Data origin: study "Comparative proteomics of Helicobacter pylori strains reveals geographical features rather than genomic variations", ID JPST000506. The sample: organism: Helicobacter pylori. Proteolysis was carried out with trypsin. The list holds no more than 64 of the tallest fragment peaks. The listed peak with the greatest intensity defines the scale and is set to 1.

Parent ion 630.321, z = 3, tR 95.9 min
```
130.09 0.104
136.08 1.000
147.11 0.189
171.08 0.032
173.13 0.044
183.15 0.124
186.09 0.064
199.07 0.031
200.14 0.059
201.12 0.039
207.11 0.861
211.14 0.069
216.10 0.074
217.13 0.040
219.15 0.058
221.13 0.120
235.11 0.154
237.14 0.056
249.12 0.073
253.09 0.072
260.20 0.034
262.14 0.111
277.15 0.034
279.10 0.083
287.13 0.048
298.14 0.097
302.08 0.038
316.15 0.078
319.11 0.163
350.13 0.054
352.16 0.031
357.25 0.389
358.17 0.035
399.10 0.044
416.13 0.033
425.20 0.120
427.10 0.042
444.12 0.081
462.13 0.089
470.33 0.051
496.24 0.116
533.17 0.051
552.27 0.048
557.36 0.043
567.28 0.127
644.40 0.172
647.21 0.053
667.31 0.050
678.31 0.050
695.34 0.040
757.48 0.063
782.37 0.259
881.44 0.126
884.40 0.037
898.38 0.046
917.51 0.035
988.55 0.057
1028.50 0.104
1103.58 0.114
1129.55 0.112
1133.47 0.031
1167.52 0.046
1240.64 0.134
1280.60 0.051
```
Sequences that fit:
* AYDSIVHDAC(cam)ISSLPIK, probability 99%
Chemical formula: C83H133N21O27S
Calculated monoisotopic mass: 1887.9400 Da
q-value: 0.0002
Source protein: 1-deoxy-D-xylulose-5-phosphate synthase (dxs, O25121)
Protein positions: 389-405
Species: Helicobacter pylori
Precursor neutral mass: 1887.941 Da
Peaks accounted for:
```
130.09 0.104 y(1)-NH3
136.08 1.000 immonium Y
147.11 0.189 y(1)
171.08 0.032 unassigned
173.13 0.044 internal SI-CO
183.15 0.124 internal LP-CO
186.09 0.064 unassigned
199.07 0.031 unassigned
200.14 0.059 unassigned
201.12 0.039 internal SI
207.11 0.861 a(2)
211.14 0.069 internal LP
216.10 0.074 unassigned
217.13 0.040 unassigned
219.15 0.058 unassigned
221.13 0.120 unassigned
235.11 0.154 b(2)
237.14 0.056 internal VH
249.12 0.073 unassigned
253.09 0.072 internal HD
260.20 0.034 y(2)
262.14 0.111 unassigned
277.15 0.034 unassigned
279.10 0.083 internal YD
287.13 0.048 unassigned
298.14 0.097 internal DSI-H2O
302.08 0.038 unassigned
316.15 0.078 internal DSI
319.11 0.163 unassigned
350.13 0.054 b(3)
352.16 0.031 internal VHD
357.25 0.389 y(3)
358.17 0.035 unassigned
399.10 0.044 unassigned
416.13 0.033 unassigned
425.20 0.120 unassigned
427.10 0.042 unassigned
444.12 0.081 unassigned
462.13 0.089 unassigned
470.33 0.051 y(4)
496.24 0.116 unassigned
533.17 0.051 unassigned
552.27 0.048 unassigned
557.36 0.043 y(5)
567.28 0.127 unassigned
644.40 0.172 y(6)
647.21 0.053 unassigned
667.31 0.050 unassigned
678.31 0.050 unassigned
695.34 0.040 unassigned
757.48 0.063 y(7)
782.37 0.259 unassigned
881.44 0.126 unassigned
884.40 0.037 unassigned
898.38 0.046 unassigned
917.51 0.035 y(8)
988.55 0.057 y(9)
1028.50 0.104 unassigned
1103.58 0.114 y(10)
1129.55 0.112 unassigned
1133.47 0.031 unassigned
1167.52 0.046 unassigned
1240.64 0.134 y(11)
1280.60 0.051 unassigned
```